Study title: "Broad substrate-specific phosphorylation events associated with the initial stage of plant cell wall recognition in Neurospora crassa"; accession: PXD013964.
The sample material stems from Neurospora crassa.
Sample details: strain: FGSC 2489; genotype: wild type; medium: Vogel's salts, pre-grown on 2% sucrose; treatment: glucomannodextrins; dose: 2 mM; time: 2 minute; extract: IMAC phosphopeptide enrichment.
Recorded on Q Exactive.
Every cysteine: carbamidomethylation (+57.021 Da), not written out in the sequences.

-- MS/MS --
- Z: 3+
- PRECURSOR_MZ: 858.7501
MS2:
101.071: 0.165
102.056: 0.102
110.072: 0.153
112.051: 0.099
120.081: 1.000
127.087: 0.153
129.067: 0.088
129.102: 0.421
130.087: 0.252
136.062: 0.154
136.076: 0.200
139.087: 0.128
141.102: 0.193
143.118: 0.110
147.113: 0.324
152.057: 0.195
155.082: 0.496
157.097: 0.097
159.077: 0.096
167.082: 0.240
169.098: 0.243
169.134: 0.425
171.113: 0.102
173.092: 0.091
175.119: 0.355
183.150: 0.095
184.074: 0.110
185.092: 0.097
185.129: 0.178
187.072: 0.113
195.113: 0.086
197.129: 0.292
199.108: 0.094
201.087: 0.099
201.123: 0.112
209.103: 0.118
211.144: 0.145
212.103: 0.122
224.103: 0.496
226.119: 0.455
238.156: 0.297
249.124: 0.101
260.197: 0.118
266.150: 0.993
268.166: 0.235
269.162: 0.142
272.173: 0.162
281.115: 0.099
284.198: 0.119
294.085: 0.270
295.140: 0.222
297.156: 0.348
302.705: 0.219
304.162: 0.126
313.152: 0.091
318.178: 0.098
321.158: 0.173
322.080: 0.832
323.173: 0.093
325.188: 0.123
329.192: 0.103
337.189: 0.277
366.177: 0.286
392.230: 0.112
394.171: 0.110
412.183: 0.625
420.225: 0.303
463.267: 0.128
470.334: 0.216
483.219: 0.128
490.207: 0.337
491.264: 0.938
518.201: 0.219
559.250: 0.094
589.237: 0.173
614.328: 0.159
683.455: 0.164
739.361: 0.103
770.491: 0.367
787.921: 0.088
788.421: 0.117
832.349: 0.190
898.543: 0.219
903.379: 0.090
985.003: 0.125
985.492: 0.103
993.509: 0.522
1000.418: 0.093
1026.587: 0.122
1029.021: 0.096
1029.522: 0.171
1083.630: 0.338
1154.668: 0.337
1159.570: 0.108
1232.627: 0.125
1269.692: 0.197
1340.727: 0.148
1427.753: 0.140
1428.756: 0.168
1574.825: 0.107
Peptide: PGS[+79.9663]PVAPGAADFSADAGQQSGRPLLK [confident]
Chemical formula: C108H173N32O39P | Mass error: +0.4 ppm | Explained intensity: 65% | Observed mass: 2573.228 Da
Matched peaks: Q immonium at 101.071, F immonium at 120.081, a2 at 127.087, int(GA) at 129.067, y1-18 at 129.102, y1-17 at 130.087, int(AP-28) at 141.102, int(VA-28) at 143.118, y1 at 147.113, b2 at 155.082, int(SA) at 159.077, int(AP) at 169.098, int(PV-28) at 169.134, int(VA) at 171.113, int(PL-28) at 183.150, int(AD) at 187.072, int(PV) at 197.129, int(PL) at 211.144, b3-98 at 224.103, int(APG) at 226.119, y2 at 260.197, int(PVA) at 268.166, a3 at 294.085, int(APGA) at 297.156, b4-98 at 321.158, b3 at 322.080, int(VAPG) at 325.188, int(PGAAD) at 412.183, b5-98 at 420.225, y4 at 470.334, a5 at 490.207, b6-98 at 491.264, b5 at 518.201, int(PGAADF) at 559.250, b6 at 589.237, y6 at 683.455, y7 at 770.491, y15^2 at 787.921, y15^2 isotope at 788.421, y8 at 898.543, y20-17^2 at 985.003, y20-17^2 isotope at 985.492, y20^2 at 993.509, b11 at 1000.418, y21^2 at 1029.021, y21^2 isotope at 1029.522, y10 at 1083.630, y11 at 1154.668, y12 at 1269.692, y13 at 1340.727, y14 at 1427.753, y14 isotope at 1428.756, y15 at 1574.825